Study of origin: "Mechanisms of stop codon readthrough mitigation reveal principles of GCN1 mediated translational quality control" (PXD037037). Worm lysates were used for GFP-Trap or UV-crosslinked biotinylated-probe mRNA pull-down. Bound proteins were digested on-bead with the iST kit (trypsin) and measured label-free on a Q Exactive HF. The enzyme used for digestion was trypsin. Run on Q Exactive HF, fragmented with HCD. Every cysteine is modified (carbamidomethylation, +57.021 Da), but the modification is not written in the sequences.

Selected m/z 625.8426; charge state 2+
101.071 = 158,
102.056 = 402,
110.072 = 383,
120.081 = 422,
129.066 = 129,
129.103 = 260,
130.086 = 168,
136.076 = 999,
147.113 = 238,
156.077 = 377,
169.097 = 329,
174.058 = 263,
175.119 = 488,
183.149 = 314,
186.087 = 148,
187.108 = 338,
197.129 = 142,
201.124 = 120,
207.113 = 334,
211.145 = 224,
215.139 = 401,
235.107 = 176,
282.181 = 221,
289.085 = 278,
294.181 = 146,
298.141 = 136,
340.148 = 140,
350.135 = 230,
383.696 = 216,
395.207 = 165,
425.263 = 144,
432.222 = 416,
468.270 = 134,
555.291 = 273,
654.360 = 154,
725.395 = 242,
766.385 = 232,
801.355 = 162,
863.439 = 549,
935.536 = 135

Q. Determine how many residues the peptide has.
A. The peptide has 12 residues.

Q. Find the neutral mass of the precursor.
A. In daltons, 1249.671, from (m/z − 1.00728) × 2.

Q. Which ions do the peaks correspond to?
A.
102.056 → immonium E
110.072 → immonium H
156.077 → y1
187.108 → b2
169.097 → b2-H2O
555.291 → y5
725.395 → y7
282.181 → int. PLA
101.071 → immonium Q
654.360 → y6
298.141 → b3-H2O
935.536 → y9
468.270 → y9++

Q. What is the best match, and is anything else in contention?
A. VSEPLAVGQTIH (prob. 0.99)

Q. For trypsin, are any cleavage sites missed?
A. Zero missed sites.

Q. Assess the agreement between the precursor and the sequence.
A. Using the theoretical m/z of 625.8406, one obtains an error of +3.2 ppm.

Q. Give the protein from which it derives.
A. Galectin (lec-5, G5EFI4, Caenorhabditis elegans), residues 46 to 57.

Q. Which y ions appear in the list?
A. y1, y5, y6, y7 and y9.